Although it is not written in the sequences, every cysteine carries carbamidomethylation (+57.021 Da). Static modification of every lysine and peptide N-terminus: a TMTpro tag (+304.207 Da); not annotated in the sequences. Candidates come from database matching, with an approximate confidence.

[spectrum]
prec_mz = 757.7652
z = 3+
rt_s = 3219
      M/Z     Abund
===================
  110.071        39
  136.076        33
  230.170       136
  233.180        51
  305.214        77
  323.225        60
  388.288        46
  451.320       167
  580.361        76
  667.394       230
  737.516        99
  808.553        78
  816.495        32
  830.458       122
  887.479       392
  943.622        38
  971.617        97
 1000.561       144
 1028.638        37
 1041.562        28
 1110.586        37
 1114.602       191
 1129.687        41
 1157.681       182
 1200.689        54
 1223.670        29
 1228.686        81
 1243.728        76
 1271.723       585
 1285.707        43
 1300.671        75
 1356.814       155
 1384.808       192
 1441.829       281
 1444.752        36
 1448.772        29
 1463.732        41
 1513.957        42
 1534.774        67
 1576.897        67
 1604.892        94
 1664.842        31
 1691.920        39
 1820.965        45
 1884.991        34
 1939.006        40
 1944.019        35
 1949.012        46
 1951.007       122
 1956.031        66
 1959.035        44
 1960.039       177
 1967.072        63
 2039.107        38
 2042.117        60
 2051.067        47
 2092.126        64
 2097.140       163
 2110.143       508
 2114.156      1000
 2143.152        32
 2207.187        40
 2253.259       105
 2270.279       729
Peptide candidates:
* KAYGENIGYSEK 0.99
Modifications: only the fixed ones | Theoretical neutral mass: 2270.2728 Da | Error: +0.4 ppm | Matched intensity: 47% | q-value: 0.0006 | Precursor neutral mass: 2270.274 Da | Termini: one end was not made by the enzyme | Order taken from the database: none
Fragment ions: 136.076 is imm(Y); 305.214 is cleaved tag; 451.320 is y1; 580.361 is y2; 667.394 is y3; 737.516 is b1; 808.553 is b2; 830.458 is y4; 887.479 is y5; 943.622 is a3; 971.617 is b3; 1000.561 is y6; 1028.638 is b4; 1114.602 is y7; 1129.687 is a5; 1157.681 is b5; 1243.728 is a6; 1271.723 is b6; 1300.671 is y9; 1356.814 is a7; 1384.808 is b7; 1441.829 is b8; 1463.732 is y10; 1534.774 is y11; 1576.897 is a9; 1604.892 is b9; 1691.920 is b10; 1820.965 is b11

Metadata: Species: Rattus norvegicus. Experimental condition: material: hippocampus; time: young adult (8 weeks old at start); tmt mix: ethanol gavage and water gavage rats; fraction: 7. Digestion was done with trypsin. Instrument | Q Exactive HF.